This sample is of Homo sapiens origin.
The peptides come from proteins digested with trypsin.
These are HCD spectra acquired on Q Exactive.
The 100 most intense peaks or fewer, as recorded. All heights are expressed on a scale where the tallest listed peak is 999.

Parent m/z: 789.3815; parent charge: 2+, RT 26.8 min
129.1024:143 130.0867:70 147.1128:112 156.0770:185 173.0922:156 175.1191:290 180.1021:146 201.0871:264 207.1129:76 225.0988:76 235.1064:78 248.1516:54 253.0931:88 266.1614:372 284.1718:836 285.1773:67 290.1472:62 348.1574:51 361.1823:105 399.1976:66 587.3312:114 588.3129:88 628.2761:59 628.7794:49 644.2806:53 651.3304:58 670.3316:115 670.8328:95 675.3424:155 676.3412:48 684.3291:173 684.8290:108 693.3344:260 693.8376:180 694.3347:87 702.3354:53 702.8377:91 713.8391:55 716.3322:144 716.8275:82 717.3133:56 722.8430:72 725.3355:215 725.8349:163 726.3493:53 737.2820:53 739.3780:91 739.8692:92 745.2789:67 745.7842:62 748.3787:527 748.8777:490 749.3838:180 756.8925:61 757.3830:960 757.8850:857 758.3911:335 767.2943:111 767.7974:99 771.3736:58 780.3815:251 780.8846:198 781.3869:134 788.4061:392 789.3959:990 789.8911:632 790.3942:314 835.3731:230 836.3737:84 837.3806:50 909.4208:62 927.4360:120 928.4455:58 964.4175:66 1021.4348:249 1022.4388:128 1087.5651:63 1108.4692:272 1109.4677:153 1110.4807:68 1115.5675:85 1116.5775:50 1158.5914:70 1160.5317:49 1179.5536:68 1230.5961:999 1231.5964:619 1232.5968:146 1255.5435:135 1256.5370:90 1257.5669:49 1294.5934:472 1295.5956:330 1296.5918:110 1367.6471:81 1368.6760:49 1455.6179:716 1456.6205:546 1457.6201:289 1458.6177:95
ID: LM(+15.99)SFRPIC(+57.02)SAN(+0.98)HK, secure, 99%
Modifications: oxidation on M2, carbamidomethylation on C8 and deamidation on N11
Calculated mass: 1576.7490 Da
Mass error: -0.4 ppm
Share of listed intensity explained: 45%
Cleavages seen: 6 of 12
Protein match: Beta-crystallin A3 (CRYBA1, P05813)
Organism: Homo sapiens
Measured neutral mass: 1576.748 Da
Annotated peaks:
| m/z | ion |
|---|---|
| 1230.60 | y10 |
| 757.38 | p-CH4SO(2+) |
| 757.89 | p-CH4SO(2+)+i |
| 284.17 | y2 |
| 1231.60 | y10+i |
| 748.38 | b6 |
| 1294.59 | b11 |
| 266.16 | y2-H2O |
| 758.39 | p-CH4SO(2+)+2i |
| 1295.60 | b11+i |
| 780.38 | p-H2O(2+) |
| 780.88 | p-H2O(2+)+i |
| 749.38 | b6+i |
| 1232.60 | y10+2i |
| 716.33 | b12(2+) |
| 129.10 | y1-H2O |
| 781.39 | p-H2O(2+)+2i |
| 927.44 | y8 |
| 587.33 | b5-CH4SO |
| 147.11 | y1 |
| 1296.59 | b11+2i |
| 1115.57 | b10-CH4SO |
| 716.83 | b12(2+)+i |
| 1367.65 | b12-CH4SO |
| 130.09 | y1-NH3 |
| 1179.55 | b10 |
| 285.18 | y2+i |
| 399.20 | y3 |
| 909.42 | y8-H2O |
| 651.33 | b5 |
| 928.45 | y8+i |
| 348.16 | b3 |
| 1116.58 | b10-CH4SO+i |